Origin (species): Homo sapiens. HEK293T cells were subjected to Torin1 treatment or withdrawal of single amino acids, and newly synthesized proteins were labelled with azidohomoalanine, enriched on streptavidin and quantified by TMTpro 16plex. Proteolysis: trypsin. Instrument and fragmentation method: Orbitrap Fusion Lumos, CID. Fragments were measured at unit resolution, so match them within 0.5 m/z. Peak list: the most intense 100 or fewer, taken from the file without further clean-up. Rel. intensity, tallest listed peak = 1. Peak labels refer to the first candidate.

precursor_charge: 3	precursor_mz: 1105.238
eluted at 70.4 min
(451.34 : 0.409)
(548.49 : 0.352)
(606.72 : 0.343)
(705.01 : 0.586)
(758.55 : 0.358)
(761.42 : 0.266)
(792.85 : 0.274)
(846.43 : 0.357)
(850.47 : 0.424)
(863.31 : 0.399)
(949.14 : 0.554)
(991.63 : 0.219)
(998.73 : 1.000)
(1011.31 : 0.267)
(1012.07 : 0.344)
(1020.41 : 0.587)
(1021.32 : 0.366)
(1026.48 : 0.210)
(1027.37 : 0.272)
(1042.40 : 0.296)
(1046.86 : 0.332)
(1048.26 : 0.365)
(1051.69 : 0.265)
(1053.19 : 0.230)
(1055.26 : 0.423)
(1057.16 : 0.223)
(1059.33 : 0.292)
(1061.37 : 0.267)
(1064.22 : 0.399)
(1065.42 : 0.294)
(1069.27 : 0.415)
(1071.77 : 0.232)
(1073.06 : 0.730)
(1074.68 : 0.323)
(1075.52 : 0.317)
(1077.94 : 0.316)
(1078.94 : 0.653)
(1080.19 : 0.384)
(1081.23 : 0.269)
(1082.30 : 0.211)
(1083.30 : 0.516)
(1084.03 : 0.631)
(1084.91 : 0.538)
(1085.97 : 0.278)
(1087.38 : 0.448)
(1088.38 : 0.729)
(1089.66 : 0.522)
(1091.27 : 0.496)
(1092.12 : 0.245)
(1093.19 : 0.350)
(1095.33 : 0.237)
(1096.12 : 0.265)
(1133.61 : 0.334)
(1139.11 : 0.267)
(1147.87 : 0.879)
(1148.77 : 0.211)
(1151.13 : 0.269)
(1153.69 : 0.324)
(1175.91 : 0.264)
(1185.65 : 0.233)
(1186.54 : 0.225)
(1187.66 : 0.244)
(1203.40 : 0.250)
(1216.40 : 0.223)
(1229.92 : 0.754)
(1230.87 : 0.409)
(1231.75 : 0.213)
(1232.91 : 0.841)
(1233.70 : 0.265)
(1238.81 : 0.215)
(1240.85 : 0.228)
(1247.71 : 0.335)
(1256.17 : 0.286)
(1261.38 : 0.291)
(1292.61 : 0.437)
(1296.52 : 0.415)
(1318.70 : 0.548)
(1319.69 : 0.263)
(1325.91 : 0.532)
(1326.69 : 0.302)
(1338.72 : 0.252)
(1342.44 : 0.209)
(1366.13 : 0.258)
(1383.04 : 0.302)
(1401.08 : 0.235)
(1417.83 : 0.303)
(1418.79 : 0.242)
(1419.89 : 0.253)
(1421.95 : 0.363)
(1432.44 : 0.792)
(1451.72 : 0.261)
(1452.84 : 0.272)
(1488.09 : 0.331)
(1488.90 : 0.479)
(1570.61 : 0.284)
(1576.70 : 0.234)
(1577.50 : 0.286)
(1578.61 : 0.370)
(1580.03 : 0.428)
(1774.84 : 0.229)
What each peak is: y3 at 451.34 | y7 at 850.47 | y9 at 1020.41 | y10 at 1133.61 | y12 at 1318.70 | y13 at 1417.83 | y17 at 1774.84 | y20++ at 1051.69 | b5 at 846.43 | b14++ at 863.31 | b16++ at 949.14 | b17++ at 998.73 | b18++ at 1027.37 | b19++ at 1091.27 | b20++ at 1147.87 | b22++ at 1232.91 | b23++ at 1261.38 | b25++ at 1383.04 | b26++ at 1432.44 | b28++ at 1570.61 | y28-H2O++ at 1452.84 | b24++ or b10 at 1325.91 | y9 isotope at 1021.32 | y12 isotope at 1319.69 | y13 isotope at 1418.79
Likeliest peptide: [TMTpro]-SHSTEPGLVLTLGQGDVGQLGLGENVM[Oxidation]ER
Match confidence: 99%
Mods: a TMTpro tag on the N-terminus and oxidation on M27
Molecular formula: C134[13C]7H234N38[15N]2O49S
Backbone bonds with an ion: 14 of 28
Protein match: Regulator of chromosome condensation (RCC1, P18754)
Location: 29-57
Taxon: Homo sapiens
Measured neutral mass: 3312.692 Da